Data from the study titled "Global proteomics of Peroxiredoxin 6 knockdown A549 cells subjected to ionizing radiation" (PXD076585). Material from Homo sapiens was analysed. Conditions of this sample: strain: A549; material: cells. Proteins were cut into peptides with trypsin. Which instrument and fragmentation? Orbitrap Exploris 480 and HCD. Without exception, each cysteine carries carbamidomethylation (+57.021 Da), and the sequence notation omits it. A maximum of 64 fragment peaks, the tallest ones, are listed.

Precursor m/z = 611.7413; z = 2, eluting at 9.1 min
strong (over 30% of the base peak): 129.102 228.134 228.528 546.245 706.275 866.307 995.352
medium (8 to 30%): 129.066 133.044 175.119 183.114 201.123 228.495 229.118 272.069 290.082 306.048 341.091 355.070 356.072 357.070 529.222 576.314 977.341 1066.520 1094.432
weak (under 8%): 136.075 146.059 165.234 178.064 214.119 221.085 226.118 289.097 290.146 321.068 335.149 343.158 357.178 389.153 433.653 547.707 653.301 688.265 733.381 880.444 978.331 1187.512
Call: GAVECCPNCR
Certainty: 99%
Formula: C45H75N17O17S3
Mass error: -0.7 ppm
Matched intensity: 65%
Bonds covered: 7 of 9
Taxon: Homo sapiens
Order not shown by the fragments: G1-A2, P7-N8
Assignments: b2 = 129.066 | immonium C(cam) = 133.044 | y1 = 175.119 | int. VE-CO = 201.123 | b3 = 228.134 | int. VE = 229.118 | int. EC-H2O = 272.069 | int. EC = 290.082 | int. CC = 321.068 | y2 = 335.149 | b4 = 357.178 | y6²⁺ = 433.653 | y4-NH3 = 529.222 | y4 = 546.245 | y8²⁺ = 547.707 | y5 = 706.275 | y6 = 866.307 | y7-H2O = 977.341 | y7-NH3 = 978.331 | y7 = 995.352 | y8 = 1094.432